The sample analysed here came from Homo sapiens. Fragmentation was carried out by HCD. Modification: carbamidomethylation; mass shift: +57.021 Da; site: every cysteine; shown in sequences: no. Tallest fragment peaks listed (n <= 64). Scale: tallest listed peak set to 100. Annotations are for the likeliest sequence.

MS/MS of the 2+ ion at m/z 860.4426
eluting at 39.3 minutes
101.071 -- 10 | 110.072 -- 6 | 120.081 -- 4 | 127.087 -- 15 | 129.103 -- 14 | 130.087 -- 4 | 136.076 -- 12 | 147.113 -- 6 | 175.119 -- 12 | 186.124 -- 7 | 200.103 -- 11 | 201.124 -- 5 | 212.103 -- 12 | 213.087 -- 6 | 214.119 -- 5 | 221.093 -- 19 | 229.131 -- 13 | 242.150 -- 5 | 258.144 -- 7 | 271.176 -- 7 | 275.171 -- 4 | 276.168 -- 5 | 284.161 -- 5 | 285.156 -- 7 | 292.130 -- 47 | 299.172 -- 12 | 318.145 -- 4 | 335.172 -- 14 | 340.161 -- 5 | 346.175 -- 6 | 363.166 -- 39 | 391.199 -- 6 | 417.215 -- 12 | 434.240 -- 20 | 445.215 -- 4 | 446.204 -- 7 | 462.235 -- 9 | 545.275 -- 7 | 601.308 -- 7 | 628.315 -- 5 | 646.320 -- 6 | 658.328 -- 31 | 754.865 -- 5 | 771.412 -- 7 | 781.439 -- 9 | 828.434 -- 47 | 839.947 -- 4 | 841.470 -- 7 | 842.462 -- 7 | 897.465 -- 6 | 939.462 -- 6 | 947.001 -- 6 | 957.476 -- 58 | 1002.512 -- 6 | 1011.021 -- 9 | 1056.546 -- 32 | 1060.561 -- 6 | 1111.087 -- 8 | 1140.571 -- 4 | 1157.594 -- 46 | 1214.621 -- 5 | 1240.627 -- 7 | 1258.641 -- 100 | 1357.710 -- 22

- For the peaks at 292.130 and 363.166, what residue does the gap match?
  The difference is 71.036, which corresponds to alanine (A), residue mass 71.037.

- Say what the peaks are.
  110.072 [imm. H], 136.076 [imm. Y], 175.119 [y1], 200.103 [GAA internal], 201.124 [VT internal], 221.093 [b2], 242.150 [AAV internal], 258.144 [IGS internal], 276.168 [y2], 292.130 [b3], 299.172 [GAAV internal], 335.172 [a4], 340.161 [THT internal], 363.166 [b4], 434.240 [a5], 462.235 [b5], 545.275 [b6-H2O], 601.308 [y5], 646.320 [b7-H2O], 658.328 [y6], 771.412 [y7], 828.434 [y8], 939.462 [y9-H2O], 957.476 [y9], 1056.546 [y10], 1140.571 [y11-NH3], 1157.594 [y11], 1240.627 [y12-H2O], 1258.641 [y12], 1357.710 [y13]

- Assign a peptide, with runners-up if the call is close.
  YGAAVTTVEGIGSTHTR [highly likely]